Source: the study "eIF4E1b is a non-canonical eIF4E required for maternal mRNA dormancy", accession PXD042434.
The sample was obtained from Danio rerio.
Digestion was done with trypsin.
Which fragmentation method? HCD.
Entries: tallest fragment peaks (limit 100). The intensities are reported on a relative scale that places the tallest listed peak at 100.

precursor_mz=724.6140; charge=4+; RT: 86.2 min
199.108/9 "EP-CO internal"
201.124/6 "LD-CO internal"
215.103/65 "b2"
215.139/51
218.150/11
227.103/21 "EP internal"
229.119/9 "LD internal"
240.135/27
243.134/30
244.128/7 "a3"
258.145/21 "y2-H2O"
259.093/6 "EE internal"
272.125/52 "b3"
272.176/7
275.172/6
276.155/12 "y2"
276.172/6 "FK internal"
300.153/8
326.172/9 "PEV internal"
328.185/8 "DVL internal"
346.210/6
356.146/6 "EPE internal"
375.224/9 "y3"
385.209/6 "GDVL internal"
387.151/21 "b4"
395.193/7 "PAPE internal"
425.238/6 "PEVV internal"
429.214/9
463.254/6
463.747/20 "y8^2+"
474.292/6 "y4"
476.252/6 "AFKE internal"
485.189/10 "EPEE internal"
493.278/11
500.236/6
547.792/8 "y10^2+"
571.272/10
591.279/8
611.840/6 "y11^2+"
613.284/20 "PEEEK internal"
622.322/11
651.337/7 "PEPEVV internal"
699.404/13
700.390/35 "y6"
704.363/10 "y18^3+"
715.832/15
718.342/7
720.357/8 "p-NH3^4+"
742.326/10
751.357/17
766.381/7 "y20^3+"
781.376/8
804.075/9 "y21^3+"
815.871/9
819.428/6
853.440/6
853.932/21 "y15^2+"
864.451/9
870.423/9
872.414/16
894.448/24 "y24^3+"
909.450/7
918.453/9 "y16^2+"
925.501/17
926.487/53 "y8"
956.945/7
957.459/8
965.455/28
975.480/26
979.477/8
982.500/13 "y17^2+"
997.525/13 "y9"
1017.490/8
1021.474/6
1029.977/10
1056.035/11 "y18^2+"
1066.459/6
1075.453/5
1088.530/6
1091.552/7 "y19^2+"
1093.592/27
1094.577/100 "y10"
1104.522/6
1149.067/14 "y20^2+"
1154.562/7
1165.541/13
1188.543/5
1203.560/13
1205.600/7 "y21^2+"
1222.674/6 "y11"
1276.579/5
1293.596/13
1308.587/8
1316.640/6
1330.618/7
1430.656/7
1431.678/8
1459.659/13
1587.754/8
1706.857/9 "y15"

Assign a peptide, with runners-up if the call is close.
#1 DVGDVLDAFKEPEEEKPAPEPEVVQ(+0.98)K | 0.98

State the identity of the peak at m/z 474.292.
Peak at m/z 474.292, assigned y4: the last 4 residues (VVQK), charge 1+.

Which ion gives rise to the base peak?
At m/z 1094.577: y10, corresponding to the last 10 residues (PAPEPEVVQK), charge 1+.

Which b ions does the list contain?
b2, b3 and b4.